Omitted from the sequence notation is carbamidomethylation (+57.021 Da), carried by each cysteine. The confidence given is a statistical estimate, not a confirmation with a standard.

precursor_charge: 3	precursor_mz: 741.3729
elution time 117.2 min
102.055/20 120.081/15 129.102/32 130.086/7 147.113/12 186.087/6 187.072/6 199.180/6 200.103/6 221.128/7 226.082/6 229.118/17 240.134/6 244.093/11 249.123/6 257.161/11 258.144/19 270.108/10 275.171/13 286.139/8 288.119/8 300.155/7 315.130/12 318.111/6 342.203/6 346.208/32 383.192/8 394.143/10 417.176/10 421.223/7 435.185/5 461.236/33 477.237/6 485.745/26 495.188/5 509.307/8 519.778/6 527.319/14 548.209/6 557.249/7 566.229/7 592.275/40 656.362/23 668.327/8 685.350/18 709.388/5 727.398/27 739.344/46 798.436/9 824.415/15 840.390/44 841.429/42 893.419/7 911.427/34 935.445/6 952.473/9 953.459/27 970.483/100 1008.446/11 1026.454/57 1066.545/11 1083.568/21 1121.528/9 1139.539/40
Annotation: 147.113 y1 +K; 275.171 y2 +Q; 346.208 y3 +A; 461.236 y4 +D; 592.275 y5 +M; 739.344 y6 +F; 840.390 y7 +T; 911.427 y8 +A; 1026.454 y9 +D; 1139.539 y10 +L; 286.139 b3 +DGL; 527.319 b5 +KL; 656.362 b6 +E; 727.398 b7 +A; 421.223 b8²⁺ +N; 970.483 b9 +E; 485.745 b9²⁺; 1083.568 b10 +I; 129.102 y1-H2O; 130.086 y1-NH3; 257.161 y2-H2O; 893.419 y8-H2O; 1008.446 y9-H2O; 1121.528 y10-H2O; 509.307 b5-H2O; 709.388 b7-H2O; 824.415 b8-NH3; 952.473 b9-H2O; 953.459 b9-NH3; 477.237 b9-NH3²⁺; 1066.545 b10-NH3; 258.144 a3; 186.087 internal AN; 187.072 internal DA; 200.103 internal AQ; 221.128 internal TF-CO; 226.082 internal NE-H2O; 229.118 internal LD; 244.093 internal NE; 249.123 internal TF; 270.108 internal DAT-H2O; 288.119 internal DAT; 300.155 internal LDA; 315.130 internal EAN; 318.111 internal MDA; 342.203 internal ILD; 394.143 internal FMD; 435.185 internal DATF; 495.188 internal TFMD; 102.055 E immonium; 120.081 F immonium
Candidate: DGLKLEANEILDATFMDAQK (prob. 99%)
Chemical formula: C96H156N24O34S
Explained intensity: 87%
Backbone bonds with an ion: 16 of 19
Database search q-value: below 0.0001
Order not fixed by the main ion series: D1-L3, K4-L5

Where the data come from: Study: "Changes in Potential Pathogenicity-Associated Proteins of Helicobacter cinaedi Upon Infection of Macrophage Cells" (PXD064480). The sample under study is from Helicobacter cinaedi CCUG 18818 = ATCC BAA-847. The sample: strain: ATCC BAA-847. Peptides were generated by digestion with trypsin. Run on Q Exactive HF.